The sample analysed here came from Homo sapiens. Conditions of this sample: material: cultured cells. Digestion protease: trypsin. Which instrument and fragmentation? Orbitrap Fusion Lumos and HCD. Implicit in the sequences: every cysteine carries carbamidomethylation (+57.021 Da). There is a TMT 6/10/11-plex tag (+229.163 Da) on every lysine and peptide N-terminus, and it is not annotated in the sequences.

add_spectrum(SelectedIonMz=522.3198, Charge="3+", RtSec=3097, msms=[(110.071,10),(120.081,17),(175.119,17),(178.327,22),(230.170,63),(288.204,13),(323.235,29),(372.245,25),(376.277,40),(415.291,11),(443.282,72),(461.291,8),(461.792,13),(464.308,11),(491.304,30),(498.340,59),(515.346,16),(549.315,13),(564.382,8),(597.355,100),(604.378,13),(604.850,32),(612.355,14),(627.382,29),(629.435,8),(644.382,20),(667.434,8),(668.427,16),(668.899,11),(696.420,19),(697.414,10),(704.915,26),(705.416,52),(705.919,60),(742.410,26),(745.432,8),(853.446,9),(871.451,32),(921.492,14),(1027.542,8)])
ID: LATEFELRK (prob. 90%)
Modifications: only the fixed ones | Calculated mass: 1563.9390 Da | Share of listed intensity explained: 18% | Backbone bonds with an ion: 3 of 8 | Species: Homo sapiens | Measured neutral mass: 1563.938 Da | Order not shown by the fragments: L1-E4, F5-E6, L7-R8
Peak assignments: 120.081 -> imm F, 230.170 -> cleaved tag, 323.235 -> y3(2+), 376.277 -> y1, 461.291 -> y5(2+), 644.382 -> b4
Looks chimeric with: AAAPGVEDEPLLR (3+, m/z 522.96): 175.119 -> y1, 288.204 -> y2, 372.245 -> b2, 443.282 -> b3, 498.340 -> y4, 597.355 -> b5, 627.382 -> y5, 742.410 -> y6, 871.451 -> y7, 1027.542 -> y9